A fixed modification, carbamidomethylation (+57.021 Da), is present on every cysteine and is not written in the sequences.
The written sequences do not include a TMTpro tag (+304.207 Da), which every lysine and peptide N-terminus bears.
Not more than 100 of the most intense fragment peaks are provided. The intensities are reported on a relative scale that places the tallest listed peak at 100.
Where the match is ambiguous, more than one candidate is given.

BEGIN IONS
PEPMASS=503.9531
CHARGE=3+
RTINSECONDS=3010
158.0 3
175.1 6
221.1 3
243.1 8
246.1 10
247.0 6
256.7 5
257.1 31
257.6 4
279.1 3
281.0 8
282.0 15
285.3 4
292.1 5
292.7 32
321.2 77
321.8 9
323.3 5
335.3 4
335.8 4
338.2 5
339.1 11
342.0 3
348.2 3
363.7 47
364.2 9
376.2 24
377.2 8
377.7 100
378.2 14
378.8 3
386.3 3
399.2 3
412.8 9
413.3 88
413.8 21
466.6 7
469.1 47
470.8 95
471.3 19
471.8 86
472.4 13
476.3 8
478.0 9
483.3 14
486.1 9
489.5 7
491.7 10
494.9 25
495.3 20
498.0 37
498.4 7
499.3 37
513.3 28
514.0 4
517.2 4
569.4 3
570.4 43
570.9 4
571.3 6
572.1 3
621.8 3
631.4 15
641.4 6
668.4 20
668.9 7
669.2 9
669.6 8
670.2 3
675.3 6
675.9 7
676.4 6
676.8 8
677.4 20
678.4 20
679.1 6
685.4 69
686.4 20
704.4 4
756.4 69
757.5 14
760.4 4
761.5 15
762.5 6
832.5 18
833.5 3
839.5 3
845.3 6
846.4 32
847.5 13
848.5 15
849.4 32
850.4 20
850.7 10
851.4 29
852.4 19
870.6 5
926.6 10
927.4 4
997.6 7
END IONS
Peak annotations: 175.1 y1 +R | 499.3 y4 +PNL | 570.4 y5 +A | 685.4 y6 +D | 756.4 y7 +A | 926.6 y9 +GL | 997.6 y10 +A | 376.2 b1 +A | 513.3 b2 +H | 257.1 b2 2+ | 292.7 b3 2+ +A | 641.4 b4 +G | 321.2 b4 2+ | 377.7 b5 2+ +L | 413.3 b6 2+ +A | 470.8 b7 2+ +D | 668.4 b11 2+ | 158.0 y1-NH3 | 851.4 y8-H2O | 495.3 b2-H2O | 498.0 prec-H2O 3+ | 377.2 b1 M+1 | 686.4 y6 M+1 | 757.5 y7 M+1 | 852.4 y8-H2O M+1 | 927.4 y9 M+1
Candidate: AHAGLADAPNLR - 0.99
Molecular formula: C59[13C]7H109N19[15N]2O19
Calculated mass: 1508.8384 Da
Error: -0.6 ppm
Explained intensity: 52%
Bond coverage: 9 of 11
Source protein: Dihydrofolate reductase (KY5_1569, A0A291Q527)
Residues: 55-66
Taxon: Streptomyces formicae

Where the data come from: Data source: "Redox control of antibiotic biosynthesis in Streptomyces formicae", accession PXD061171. Species sampled: Streptomyces formicae. Recorded for this sample: material: whole-cell biomass; medium: SFM agar; time: 5 days growth. enzyme=trypsin. Which instrument and fragmentation? Orbitrap Eclipse and CID. Fragment masses are of low resolution, good to about 0.5 m/z.